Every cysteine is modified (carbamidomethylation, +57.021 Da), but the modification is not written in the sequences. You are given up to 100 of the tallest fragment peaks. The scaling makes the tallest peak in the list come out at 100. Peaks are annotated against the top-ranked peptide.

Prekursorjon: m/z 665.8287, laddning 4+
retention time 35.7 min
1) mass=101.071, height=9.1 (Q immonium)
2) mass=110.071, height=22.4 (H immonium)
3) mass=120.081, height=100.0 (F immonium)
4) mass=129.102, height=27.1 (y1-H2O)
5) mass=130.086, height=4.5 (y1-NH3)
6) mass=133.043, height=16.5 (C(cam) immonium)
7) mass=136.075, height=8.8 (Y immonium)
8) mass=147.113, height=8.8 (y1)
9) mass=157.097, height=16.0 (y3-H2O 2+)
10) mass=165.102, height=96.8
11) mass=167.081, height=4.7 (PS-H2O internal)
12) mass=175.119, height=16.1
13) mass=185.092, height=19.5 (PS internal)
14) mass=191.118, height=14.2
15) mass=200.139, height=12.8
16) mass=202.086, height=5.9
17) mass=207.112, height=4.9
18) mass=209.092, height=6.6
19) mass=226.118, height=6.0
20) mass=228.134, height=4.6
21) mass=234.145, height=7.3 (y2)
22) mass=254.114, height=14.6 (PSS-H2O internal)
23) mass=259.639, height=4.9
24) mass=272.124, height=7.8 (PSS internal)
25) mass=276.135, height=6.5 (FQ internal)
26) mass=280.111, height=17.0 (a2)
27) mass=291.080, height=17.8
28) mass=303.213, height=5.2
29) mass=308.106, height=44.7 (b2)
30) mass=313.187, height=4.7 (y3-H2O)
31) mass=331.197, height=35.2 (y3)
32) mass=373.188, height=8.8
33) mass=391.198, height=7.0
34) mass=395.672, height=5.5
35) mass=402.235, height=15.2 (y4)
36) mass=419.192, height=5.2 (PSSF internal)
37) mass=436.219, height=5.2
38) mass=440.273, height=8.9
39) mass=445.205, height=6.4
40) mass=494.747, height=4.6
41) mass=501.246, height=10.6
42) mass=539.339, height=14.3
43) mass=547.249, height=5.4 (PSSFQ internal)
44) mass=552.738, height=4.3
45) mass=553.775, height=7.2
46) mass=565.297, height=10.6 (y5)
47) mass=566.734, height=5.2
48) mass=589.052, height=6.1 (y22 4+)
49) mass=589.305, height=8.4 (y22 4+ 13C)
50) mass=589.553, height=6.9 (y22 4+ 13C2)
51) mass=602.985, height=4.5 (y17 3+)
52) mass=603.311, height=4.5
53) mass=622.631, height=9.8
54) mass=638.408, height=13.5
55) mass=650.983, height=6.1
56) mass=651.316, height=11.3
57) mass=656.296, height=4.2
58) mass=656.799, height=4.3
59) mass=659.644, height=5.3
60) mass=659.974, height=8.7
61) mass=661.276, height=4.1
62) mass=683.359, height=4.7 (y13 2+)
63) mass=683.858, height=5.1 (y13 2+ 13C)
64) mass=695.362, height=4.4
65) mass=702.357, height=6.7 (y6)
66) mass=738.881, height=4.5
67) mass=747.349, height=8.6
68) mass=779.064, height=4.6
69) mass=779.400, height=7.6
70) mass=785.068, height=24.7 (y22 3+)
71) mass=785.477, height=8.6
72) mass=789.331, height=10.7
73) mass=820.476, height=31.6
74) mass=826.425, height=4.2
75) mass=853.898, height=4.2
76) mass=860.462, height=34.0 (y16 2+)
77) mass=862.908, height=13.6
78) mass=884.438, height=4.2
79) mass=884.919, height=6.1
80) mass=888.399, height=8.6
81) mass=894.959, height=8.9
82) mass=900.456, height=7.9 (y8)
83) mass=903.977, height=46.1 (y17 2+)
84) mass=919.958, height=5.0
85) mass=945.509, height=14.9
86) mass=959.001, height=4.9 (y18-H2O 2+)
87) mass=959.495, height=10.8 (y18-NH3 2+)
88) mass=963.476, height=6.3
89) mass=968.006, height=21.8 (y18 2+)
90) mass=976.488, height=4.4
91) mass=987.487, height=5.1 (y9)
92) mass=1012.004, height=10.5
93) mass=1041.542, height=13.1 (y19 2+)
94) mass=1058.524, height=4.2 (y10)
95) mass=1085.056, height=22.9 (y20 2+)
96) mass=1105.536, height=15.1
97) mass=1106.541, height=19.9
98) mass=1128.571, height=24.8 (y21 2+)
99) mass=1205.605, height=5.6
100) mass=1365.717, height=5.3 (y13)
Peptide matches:
1. FCPSSFQSPTRPPLASPTHYAPSK, 99%
Molecular formula: C120H178N32O35S; Mass error: +0.1 ppm; Share of listed intensity explained: 54%; Cleavages seen: 17 of 23; Species: Homo sapiens; Order not shown by the fragments: F1-C2, P9-R11, P12-L14, P17-T18

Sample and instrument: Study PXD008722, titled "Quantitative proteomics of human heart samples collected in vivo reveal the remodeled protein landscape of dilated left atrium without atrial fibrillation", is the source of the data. Sample source (organism): Homo sapiens. The sample: material: right atrium biopsy; clinical group: mitral valve regurgitation; fraction: 5. Cleavage enzyme: trypsin. Instrument: Q Exactive (fragmentation by HCD).